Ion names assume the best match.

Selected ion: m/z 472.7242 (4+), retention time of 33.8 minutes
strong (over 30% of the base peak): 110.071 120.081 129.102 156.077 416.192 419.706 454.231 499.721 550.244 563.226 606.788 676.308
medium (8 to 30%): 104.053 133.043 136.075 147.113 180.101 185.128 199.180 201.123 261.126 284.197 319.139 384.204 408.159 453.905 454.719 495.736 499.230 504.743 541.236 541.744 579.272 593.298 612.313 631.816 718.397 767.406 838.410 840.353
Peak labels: y1 at 156.08 | y2 at 319.14 | y3 at 416.19 | y4 at 563.23 | y5 at 676.31 | b7 at 838.41 | b7^2 at 419.71 | b8^2 at 499.72 | b9^2 at 550.24 | b10^2 at 606.79 | y4-CH4SO at 499.23 | y5-CH4SO at 612.31 | b9-H2O^2 at 541.24 | internal AI at 185.13 | internal LM(+15.99) at 261.13 | internal M(+15.99)PY at 408.16 | internal PHC(+57.02)AI at 579.27 | imm M at 104.05 | imm H at 110.07 | imm C(cam) at 133.04 | imm Y at 136.08 | b9-H2O^2 M+1 at 541.74
Ranked matches:
* MKPHC(+57.02)AIC(+57.02)TLLM(+15.99)PYH - 99%
Modified residues: carbamidomethylation on C5, carbamidomethylation on C8 and oxidation on M12
Precursor error: +0.7 ppm
Bonds covered: 8 of 14
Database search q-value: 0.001
Precursor neutral mass: 1886.868 Da
Order not shown by the fragments: M1-I7

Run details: The instrument was Orbitrap Fusion ETD, and the fragmentation method was HCD. Sample: chemically synthesised peptides.